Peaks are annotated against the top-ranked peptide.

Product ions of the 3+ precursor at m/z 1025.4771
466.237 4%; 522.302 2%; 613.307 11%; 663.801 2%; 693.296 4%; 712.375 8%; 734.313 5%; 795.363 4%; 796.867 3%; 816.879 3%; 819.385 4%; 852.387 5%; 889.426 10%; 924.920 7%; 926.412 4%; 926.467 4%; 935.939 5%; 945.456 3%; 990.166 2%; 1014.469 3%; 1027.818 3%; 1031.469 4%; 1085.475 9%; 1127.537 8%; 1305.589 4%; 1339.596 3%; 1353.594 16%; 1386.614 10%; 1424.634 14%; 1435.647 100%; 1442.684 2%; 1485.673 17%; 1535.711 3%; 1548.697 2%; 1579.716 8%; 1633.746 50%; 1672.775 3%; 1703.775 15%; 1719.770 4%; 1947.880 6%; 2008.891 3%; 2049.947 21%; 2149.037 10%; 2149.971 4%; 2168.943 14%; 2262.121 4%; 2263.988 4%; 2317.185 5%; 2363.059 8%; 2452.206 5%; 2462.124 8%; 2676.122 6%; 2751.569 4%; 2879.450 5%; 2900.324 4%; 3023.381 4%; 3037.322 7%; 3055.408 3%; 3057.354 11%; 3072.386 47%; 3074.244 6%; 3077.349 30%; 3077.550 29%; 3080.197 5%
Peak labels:
- y3, 466.237
- y4, 613.307
- y5, 712.375
- b14^2+, 816.879
- b16^2+, 924.920
- y7, 926.467
- b18^2+, 1031.469
- b9, 1085.475
- y9, 1127.537
- b12, 1386.614
- y12, 1442.684
- b13, 1485.673
- b15, 1719.770
- b17, 1947.880
- b20, 2263.988
- b21, 2363.059
- b22, 2462.124
- b25, 2900.324
Rank 1: EGLIC(cam)HPYDPGFVFSEVNSDVVFYQR, probability 99%
Mods: carbamidomethylation on C5; Chemical formula: C141H200N34O42S; Calculated mass: 3073.4280 Da; Stretches of unproven order: E1-D9, P10-F12, Y24-Q25

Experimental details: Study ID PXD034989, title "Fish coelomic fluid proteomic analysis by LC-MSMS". The protease here was trypsin. Mass spectrometer: timsTOF Pro.